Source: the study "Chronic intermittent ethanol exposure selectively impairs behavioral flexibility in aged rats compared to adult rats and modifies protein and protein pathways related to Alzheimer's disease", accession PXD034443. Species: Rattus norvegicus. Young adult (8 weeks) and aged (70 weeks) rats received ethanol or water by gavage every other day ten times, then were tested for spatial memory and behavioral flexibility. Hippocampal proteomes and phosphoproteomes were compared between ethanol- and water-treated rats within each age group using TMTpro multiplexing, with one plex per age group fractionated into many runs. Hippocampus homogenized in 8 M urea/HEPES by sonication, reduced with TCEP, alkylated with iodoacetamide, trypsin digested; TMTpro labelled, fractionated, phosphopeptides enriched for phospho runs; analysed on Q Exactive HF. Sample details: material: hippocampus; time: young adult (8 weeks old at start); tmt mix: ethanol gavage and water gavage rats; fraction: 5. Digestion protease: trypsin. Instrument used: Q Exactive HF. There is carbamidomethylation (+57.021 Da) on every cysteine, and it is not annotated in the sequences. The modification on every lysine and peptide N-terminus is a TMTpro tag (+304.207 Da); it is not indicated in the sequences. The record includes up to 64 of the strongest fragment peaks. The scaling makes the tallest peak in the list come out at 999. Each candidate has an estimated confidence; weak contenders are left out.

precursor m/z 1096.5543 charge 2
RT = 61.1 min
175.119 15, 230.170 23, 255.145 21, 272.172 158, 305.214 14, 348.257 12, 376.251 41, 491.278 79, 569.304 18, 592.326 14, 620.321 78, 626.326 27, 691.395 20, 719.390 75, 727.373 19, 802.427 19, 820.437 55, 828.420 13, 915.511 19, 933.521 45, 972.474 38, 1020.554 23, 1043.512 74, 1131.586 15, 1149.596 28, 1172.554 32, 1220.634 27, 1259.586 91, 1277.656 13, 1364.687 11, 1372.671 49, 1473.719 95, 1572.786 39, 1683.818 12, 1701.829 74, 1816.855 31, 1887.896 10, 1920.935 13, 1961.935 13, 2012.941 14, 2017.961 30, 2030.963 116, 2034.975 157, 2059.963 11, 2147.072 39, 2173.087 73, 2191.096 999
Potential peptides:
#1 ADEVTLSEAGSTTGPAEPR | 99%
PTMs: only the fixed ones
Calculated monoisotopic mass: 2191.0929 Da
Error: +0.5 ppm
Explained intensity: 49%
Cleavages seen: 16 of 18
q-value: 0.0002
Protein match: Paralemmin-1 (Palm, Q920Q0)
Species: Rattus norvegicus
Precursor neutral mass: 2191.094 Da
Annotation: 175.12 -> y1, 255.15 -> y2-NH3, 272.17 -> y2, 305.21 -> intact tag, 348.26 -> a1, 376.25 -> b1, 491.28 -> b2, 569.30 -> y5, 592.33 -> a3, 620.32 -> b3, 626.33 -> y6, 691.40 -> a4, 719.39 -> b4, 727.37 -> y7, 802.43 -> b5-H2O, 820.44 -> b5, 828.42 -> y8, 915.51 -> b6-H2O, 933.52 -> b6, 972.47 -> y10, 1020.55 -> b7, 1043.51 -> y11, 1131.59 -> b8-H2O, 1149.60 -> b8, 1172.55 -> y12, 1220.63 -> b9, 1259.59 -> y13, 1277.66 -> b10, 1364.69 -> b11, 1372.67 -> y14, 1473.72 -> y15, 1572.79 -> y16, 1683.82 -> y17-H2O, 1701.83 -> y17, 1816.86 -> y18, 1920.94 -> b17